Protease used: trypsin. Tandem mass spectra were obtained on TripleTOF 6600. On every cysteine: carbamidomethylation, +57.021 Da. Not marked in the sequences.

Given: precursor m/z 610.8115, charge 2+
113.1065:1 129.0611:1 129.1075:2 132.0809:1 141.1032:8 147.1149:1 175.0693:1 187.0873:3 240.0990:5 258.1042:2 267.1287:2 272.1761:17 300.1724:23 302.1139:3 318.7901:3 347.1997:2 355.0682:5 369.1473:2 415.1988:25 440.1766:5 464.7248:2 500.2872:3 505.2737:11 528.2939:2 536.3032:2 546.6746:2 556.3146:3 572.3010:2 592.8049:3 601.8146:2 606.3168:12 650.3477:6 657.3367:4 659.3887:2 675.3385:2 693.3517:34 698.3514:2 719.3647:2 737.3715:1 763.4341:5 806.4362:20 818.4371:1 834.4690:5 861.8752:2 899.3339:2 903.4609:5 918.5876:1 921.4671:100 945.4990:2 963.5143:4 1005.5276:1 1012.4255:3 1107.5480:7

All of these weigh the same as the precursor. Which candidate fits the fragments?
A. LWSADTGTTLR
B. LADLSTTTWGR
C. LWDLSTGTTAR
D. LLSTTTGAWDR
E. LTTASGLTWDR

Answer: C
Counting the matched b and y ions gives 3 for A, 2 for B, 9 for C, 1 for D and 1 for E.

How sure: fairly high, 90%
Ions assigned:
mz,ion
347.1997,y3 +TAR
505.2737,y5 +GT
606.3168,y6 +T
693.3517,y7 +S
806.4362,y8 +L
921.4671,y9 +D
1107.5480,y10 +W
300.1724,b2 +LW
415.1988,b3 +D
675.3385,y7-H2O
903.4609,y9-H2O
698.3514,b6-H2O
272.1761,a2
601.8146,precursor-H2O++
302.1139,int(WD)
Probably mixed in: EQEAINFLEK [z=2] - y1 147.1149, y5 650.3477, y6 763.4341, y7 834.4690, y8 963.5143